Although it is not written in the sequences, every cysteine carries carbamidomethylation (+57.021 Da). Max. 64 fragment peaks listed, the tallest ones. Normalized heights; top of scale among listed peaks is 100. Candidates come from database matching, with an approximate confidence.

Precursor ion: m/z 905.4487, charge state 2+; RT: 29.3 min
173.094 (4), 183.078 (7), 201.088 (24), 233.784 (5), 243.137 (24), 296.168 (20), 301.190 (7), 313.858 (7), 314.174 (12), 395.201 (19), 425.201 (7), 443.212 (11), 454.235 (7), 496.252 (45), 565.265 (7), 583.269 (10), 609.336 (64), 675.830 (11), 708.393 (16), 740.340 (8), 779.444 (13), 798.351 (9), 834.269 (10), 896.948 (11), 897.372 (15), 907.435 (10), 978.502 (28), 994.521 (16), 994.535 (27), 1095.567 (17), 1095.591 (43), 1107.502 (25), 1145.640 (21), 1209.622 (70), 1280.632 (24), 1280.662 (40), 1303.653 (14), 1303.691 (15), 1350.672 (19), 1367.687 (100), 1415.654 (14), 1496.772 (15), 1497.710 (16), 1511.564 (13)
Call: EALESANTNTAVLTTM[Oxidation]K 99%
Elemental formula: C74H128N20O30S
Monoisotopic mass: 1808.8826 Da
Precursor error: +0.1 ppm
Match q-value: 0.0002
Protein: Charged multivesicular body protein 4 (shrb, Q8T0Q4)
Protein's organism: Drosophila melanogaster
Observed mass: 1808.883 Da
Residues whose order the peaks leave open: E1-A2, N9-T10, T15-K17
Identified fragments:
ion	m/z
a2+	173.094
b2-H2O+	183.078
b2+	201.088
internal-LE	243.137
b3-H2O+	296.168
b3+	314.174
y3+	395.201
b4-H2O+	425.201
b4+	443.212
y4+	496.252
b6-H2O+	583.269
y5+	609.336
y13-NH3++	675.830
y6+	708.393
y14-NH3++	740.340
y7+	779.444
b8-H2O+	798.351
precursor-NH3++	896.948
y9+	994.521
y10+	1095.567
y11+	1209.622
y12+	1280.662
y13-CH4SO+	1303.691
y13-NH3+	1350.672
y13+	1367.687

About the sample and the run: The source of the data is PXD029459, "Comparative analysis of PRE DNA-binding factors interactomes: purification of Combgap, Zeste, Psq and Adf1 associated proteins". The sample was obtained from Drosophila melanogaster. Experimental condition: strain: S2 cells; material: nuclear extract; extract: immunoprecipitation eluate. Proteins were digested with trypsin. Recorded on Orbitrap Fusion Lumos.